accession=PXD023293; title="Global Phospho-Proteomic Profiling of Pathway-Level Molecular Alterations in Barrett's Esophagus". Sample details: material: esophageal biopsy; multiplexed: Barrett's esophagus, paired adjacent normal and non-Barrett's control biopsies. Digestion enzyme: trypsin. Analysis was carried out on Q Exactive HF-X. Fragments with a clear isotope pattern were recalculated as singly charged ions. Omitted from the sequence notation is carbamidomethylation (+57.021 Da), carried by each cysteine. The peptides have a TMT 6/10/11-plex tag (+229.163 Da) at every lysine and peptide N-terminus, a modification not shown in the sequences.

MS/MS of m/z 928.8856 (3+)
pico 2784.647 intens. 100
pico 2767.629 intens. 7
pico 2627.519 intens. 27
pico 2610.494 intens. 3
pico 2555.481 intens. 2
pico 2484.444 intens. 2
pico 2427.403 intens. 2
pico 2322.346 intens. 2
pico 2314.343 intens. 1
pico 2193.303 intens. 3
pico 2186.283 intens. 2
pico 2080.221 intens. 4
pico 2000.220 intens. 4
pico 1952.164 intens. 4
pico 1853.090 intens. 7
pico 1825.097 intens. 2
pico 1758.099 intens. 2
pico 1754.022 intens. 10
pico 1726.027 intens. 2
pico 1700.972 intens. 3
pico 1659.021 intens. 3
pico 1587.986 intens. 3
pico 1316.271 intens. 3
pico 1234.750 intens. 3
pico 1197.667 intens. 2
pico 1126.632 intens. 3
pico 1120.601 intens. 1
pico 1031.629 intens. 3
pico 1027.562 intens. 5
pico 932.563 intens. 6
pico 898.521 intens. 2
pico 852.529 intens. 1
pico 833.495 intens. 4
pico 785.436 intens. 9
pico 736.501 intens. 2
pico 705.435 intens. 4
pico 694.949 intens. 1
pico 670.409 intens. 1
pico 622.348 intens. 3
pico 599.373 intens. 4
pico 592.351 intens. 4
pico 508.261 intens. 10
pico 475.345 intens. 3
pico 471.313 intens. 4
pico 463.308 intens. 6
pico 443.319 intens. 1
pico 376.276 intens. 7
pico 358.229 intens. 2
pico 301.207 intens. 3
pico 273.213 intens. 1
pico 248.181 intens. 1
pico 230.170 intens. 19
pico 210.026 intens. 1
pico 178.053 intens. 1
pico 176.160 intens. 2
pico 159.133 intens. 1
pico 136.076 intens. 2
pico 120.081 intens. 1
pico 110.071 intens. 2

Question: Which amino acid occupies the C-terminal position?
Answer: Lysine, i.e. K.

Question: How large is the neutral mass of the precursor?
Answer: The expression (m/z − 1.00728) × 3 evaluates to 2783.635 Da.

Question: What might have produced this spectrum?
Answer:
- AGLQADLEVAAQKVVQLESK	0.99

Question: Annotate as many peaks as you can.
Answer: 230.170 (whole tag), 273.213 (a1), 301.207 (b1), 358.229 (b2), 376.276 (y1), 443.319 (a3), 463.308 (y2), 471.313 (b3), 592.351 (y3), 599.373 (b4), 670.409 (b5), 694.949 (y8²⁺), 705.435 (y4), 785.436 (b6), 833.495 (y5), 898.521 (b7), 932.563 (y6), 1027.562 (b8), 1031.629 (y7), 1126.632 (b9), 1197.667 (b10), 1587.986 (y10), 1659.021 (y11), 1726.027 (a13), 1754.022 (b13), 1758.099 (y12), 1825.097 (a14), 1853.090 (b14), 1952.164 (b15), 2000.220 (y14), 2080.221 (b16), 2186.283 (y16), 2193.303 (b17), 2314.343 (y17), 2322.346 (b18), 2484.444 (y19), 2784.647 (precursor)

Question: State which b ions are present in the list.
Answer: b1, b2, b3, b4, b5, b6, b7, b8, b9, b10, b13, b14, b15, b16, b17 and b18.

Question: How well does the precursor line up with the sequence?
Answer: Calc. m/z 928.8861, error -0.6 ppm.